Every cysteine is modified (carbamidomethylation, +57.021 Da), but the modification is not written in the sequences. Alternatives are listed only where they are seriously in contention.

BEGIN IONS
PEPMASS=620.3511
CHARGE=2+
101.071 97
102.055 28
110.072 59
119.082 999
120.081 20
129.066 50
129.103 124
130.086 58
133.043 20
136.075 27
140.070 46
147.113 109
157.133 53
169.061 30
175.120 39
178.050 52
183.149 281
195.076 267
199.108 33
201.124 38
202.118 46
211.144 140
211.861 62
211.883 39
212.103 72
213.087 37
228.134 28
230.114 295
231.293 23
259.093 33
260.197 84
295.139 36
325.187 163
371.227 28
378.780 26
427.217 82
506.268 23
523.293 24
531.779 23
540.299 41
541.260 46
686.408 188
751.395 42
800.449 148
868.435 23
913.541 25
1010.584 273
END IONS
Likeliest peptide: TQPLNPTVEIK
Confidence in the match: 0.99
Molecular formula: C55H94N14O18
Precursor mass error: +0.5 ppm
Explained intensity: 42%
Cleavages seen: 6 of 10
Protein match: dUTP diphosphatase (dut, Q0K797)
Precursor neutral mass: 1238.688 Da
Order not shown by the fragments: T1-Q2, P6-E9
Peak annotations:
  147.11 y1
  260.20 y2
  686.41 y6
  800.45 y7
  913.54 y8
  1010.58 y9
  230.11 b2
  129.10 y1-18
  130.09 y1-17
  371.23 y3-18
  212.10 b2-18
  213.09 b2-17
  202.12 a2
  325.19 internal-PLN
  427.22 internal-PTVE
  540.30 internal-PTVEI
  101.07 imm(Q)
  102.06 imm(E)

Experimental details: Sample: Cupriavidus necator H16. Experimental condition: strain: Re2058/pCB113 (derived from H16); material: promoter pull-down eluate from crude protein extract; medium: mineral salts medium with canola oil and urea; treatment: promoter DNA pull-down. Protease for the digest: trypsin. Data were collected on Q Exactive HF. Note that fragments of known charge are reported as if singly charged.